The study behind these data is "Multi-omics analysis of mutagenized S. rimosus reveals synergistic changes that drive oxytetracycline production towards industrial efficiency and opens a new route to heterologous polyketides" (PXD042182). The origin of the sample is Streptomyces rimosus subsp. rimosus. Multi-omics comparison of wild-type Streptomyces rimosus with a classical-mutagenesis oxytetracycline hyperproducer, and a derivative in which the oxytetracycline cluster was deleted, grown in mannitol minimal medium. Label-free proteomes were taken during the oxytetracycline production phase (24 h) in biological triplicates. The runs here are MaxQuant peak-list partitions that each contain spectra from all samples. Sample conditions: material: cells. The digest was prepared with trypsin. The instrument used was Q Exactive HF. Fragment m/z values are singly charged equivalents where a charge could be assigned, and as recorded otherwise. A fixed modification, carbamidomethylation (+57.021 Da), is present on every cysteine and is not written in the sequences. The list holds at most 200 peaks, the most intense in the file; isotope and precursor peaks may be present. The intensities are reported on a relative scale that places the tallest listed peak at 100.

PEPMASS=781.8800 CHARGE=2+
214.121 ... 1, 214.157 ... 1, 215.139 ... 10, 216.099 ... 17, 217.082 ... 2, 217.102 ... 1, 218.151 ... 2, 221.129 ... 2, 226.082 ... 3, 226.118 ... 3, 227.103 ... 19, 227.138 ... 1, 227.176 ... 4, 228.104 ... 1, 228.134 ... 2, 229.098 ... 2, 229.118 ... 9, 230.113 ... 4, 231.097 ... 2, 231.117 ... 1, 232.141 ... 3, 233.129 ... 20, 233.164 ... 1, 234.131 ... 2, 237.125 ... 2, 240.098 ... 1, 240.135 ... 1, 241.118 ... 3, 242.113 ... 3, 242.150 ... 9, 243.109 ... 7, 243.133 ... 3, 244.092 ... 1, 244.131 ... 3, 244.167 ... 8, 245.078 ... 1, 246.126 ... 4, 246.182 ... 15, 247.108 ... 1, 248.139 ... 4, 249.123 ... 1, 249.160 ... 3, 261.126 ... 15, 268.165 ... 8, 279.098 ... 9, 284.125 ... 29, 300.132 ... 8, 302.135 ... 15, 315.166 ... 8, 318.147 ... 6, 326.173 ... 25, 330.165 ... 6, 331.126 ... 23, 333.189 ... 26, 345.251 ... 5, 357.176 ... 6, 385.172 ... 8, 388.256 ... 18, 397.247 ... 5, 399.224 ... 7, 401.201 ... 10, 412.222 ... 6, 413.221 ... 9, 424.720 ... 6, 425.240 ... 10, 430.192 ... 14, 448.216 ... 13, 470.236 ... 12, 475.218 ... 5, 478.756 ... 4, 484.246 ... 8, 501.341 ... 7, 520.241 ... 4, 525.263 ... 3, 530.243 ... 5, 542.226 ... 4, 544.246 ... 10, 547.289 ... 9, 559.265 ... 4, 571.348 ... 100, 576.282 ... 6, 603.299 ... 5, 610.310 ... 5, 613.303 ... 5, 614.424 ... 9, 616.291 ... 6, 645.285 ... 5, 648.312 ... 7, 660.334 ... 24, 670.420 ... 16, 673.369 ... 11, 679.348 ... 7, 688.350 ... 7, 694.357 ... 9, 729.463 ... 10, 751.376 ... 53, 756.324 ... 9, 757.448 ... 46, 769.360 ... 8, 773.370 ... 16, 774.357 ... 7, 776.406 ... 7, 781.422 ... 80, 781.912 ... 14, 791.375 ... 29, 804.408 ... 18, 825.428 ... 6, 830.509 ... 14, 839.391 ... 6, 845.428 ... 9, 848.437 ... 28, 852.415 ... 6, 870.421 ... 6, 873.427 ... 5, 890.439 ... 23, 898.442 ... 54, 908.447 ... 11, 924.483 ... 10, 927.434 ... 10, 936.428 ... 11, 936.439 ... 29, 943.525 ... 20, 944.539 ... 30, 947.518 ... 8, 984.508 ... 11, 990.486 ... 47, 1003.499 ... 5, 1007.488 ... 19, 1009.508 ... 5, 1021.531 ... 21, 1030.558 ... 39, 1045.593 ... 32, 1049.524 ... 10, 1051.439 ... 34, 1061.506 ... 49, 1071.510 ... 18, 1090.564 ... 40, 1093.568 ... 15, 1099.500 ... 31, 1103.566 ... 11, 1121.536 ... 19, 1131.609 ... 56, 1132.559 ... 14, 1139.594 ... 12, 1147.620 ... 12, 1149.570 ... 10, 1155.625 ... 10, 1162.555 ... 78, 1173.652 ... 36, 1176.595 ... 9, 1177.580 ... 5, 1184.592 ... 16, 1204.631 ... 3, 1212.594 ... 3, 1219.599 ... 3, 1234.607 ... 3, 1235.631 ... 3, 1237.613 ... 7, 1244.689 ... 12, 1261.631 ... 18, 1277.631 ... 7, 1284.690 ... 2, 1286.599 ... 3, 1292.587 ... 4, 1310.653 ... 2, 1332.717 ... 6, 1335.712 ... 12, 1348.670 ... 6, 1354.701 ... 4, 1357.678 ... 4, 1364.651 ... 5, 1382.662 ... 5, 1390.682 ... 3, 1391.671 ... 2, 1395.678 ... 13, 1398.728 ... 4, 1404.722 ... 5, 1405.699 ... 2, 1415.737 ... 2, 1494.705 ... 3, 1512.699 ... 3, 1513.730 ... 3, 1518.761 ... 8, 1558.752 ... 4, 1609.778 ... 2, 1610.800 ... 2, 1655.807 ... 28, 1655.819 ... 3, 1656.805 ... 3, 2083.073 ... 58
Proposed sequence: ATEVTYFGFVN(+0.98)GTR (very strong)
Modified residues: deamidation on N11; Formula: C71H103N17O23; Monoisotopic mass: 1561.7413 Da; Share of listed intensity explained: 17%; Bonds covered: 9 of 13; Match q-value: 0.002; Protein's organism: Streptomyces rimosus; Order taken from the database: A1-E3, G12-R14
Interpreted peaks:
284.125,b3-H2O
302.135,b3
330.165,internal-TEV
333.189,y3
401.201,b4
448.216,y4
484.246,b5-H2O
547.289,y5
694.357,y6
751.376,y7
773.370,p-NH3++
898.442,y8
1061.506,y9
1162.555,y10
1261.631,y11